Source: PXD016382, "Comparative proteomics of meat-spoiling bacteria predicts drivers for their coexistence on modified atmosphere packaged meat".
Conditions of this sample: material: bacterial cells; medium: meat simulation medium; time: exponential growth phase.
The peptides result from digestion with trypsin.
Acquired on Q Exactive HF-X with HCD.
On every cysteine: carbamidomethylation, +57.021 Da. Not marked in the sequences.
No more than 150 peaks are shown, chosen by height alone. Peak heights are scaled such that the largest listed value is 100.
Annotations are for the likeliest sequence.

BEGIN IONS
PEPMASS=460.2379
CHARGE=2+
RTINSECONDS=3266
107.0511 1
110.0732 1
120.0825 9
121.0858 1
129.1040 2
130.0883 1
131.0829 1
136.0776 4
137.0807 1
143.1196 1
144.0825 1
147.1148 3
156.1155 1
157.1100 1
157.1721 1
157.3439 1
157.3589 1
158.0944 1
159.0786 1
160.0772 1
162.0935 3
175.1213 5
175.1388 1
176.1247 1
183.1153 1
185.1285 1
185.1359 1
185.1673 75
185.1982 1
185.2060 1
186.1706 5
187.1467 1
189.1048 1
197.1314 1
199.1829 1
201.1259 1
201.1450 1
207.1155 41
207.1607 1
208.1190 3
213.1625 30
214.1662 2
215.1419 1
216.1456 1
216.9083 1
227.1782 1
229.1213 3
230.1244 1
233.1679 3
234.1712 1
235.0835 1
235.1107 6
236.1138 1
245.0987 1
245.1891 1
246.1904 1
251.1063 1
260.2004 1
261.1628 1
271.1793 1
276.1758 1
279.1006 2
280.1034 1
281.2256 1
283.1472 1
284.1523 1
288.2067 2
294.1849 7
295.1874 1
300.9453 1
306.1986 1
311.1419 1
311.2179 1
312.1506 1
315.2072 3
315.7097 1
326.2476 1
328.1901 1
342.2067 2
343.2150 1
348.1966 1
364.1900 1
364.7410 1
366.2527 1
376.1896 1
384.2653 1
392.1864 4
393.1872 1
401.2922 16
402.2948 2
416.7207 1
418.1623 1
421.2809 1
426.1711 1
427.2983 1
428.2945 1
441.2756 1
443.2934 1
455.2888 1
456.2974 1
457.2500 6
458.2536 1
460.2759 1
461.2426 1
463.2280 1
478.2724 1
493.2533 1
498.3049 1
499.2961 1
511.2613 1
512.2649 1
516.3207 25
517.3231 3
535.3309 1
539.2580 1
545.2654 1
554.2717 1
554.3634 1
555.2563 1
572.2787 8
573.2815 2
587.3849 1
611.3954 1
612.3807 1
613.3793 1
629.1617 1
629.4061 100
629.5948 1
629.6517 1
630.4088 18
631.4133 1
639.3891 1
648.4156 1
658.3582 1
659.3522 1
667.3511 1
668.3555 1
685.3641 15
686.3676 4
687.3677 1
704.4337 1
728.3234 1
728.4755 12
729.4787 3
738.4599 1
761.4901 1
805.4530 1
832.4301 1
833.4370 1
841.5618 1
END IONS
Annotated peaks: [(147.1148, "y1 +K"), (294.1849, "y2 +F"), (457.2500, "y3 +Y"), (572.2787, "y4 +D"), (685.3641, "y5 +I"), (832.4301, "y6 +F"), (416.7207, "y6++"), (235.1107, "b2 +SF"), (348.1966, "b3 +I"), (463.2280, "b4 +D"), (129.1040, "y1-H2O"), (130.0883, "y1-NH3"), (276.1758, "y2-H2O"), (554.2717, "y4-H2O"), (555.2563, "y4-NH3"), (667.3511, "y5-H2O"), (207.1155, "a2"), (376.1896, "int. FID"), (392.1864, "int. IDY"), (426.1711, "int. DYF"), (539.2580, "int. FIDY"), (120.0825, "Imm-F"), (136.0776, "Imm-Y"), (121.0858, "Imm-F isotope"), (137.0807, "Imm-Y isotope"), (208.1190, "a2 isotope"), (236.1138, "b2 isotope"), (295.1874, "y2 isotope"), (393.1872, "int. IDY isotope"), (458.2536, "y3 isotope"), (573.2815, "y4 isotope"), (668.3555, "y5-H2O isotope"), (686.3676, "y5 isotope"), (687.3677, "y5 2nd isotope"), (833.4370, "y6 isotope")]
Leading candidate: SFIDYFK 99%
Molecular formula: C46H62N8O12; Monoisotopic mass: 918.4487 Da; Precursor error: +13.6 ppm; Intensity explained: 26%; Bond coverage: 6 of 6; From protein: GNAT family N-acetyltransferase (RAK27_16165, A0AAW9JX29); Protein positions: 42-48; Protein's organism: Carnobacterium maltaromaticum; Precursor neutral mass: 918.461 Da; Order not fixed by the main ion series: none